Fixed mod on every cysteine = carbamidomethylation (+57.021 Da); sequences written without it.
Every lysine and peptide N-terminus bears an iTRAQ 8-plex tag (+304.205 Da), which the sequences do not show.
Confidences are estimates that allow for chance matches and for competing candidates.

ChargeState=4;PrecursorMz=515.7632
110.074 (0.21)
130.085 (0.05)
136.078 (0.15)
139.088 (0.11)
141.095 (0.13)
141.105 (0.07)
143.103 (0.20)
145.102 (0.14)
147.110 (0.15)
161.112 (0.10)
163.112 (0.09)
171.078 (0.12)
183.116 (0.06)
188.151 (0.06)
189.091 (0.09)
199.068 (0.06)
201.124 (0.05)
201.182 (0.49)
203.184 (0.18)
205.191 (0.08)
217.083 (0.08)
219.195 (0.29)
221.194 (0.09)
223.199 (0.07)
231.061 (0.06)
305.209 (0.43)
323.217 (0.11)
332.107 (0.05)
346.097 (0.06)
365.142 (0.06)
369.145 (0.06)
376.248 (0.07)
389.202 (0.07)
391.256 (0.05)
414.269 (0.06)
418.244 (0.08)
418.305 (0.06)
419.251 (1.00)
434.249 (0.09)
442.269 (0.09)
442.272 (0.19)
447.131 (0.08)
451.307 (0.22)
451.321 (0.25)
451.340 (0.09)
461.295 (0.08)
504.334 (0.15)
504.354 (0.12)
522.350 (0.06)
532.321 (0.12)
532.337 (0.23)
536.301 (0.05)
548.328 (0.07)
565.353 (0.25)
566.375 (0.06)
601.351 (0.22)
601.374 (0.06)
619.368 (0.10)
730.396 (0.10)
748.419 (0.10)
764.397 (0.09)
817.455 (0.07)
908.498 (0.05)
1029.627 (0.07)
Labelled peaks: 451.321 y1, 565.353 y2, 908.498 y5, 419.251 b1, 532.337 b2, 619.368 b3, 748.419 b4, 548.328 y2-17, 601.351 b3-18, 730.396 b4-18, 391.256 a1, 504.354 a2, 332.107 internal TDD, 447.131 internal TDDD, 305.209 whole tag
Interpretation: NLSESTTDDDLNK
Conf.: secure, 99%
Chemical formula: C71[13C]14H142N22[15N]2O34
Precursor error: -14.2 ppm
Bonds covered: 7 of 12
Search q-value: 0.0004
Organism: Arachis hypogaea
Observed mass: 2059.024 Da
Order not fixed by the main ion series: S5-D8, D9-L11

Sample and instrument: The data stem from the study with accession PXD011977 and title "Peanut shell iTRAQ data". Sample origin: Arachis hypogaea. Experimental condition: run type: fraction series; material: shell; extract: high-pH reversed-phase peptide fraction; itraq channels: mixed treatment conditions. Protease: trypsin. Run on TripleTOF 5600.